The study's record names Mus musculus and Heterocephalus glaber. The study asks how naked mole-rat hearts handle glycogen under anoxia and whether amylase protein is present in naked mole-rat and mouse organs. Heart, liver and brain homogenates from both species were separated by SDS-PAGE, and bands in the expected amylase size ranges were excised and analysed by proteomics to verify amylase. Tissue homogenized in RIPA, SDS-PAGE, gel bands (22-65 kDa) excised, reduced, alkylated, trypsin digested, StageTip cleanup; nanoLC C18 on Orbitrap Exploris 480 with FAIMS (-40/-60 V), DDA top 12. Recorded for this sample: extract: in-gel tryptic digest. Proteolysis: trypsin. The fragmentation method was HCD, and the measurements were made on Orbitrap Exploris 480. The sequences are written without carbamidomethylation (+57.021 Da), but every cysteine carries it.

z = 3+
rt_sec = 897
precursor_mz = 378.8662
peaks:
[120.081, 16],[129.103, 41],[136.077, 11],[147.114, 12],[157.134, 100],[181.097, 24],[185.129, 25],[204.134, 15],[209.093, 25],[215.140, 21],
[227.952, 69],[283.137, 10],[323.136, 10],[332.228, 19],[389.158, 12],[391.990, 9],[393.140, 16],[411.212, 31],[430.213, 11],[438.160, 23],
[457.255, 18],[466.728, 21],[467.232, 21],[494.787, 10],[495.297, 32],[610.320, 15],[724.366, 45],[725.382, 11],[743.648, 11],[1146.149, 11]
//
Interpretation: AIEPNDYKGK
Confidence: firm
Other candidates: none found
Modifications: none
Mass error: +4.5 ppm
Explained intensity: 58%
Bond coverage: 8 of 9
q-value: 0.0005
Neutral mass: 1133.577 Da
Order not shown by the fragments: A1-I2
Interpreted peaks: 147.114 = y1 +K | 204.134 = y2 +G | 332.228 = y3 +K | 495.297 = y4 +Y | 610.320 = y5 +D | 724.366 = y6 +N | 411.212 = y7++ +P | 185.129 = b2 +AI | 129.103 = y1-H2O | 466.728 = y8-H2O++ | 157.134 = a2 | 393.140 = int NDY | 136.077 = imm(Y) | 467.232 = y8-H2O++ 13C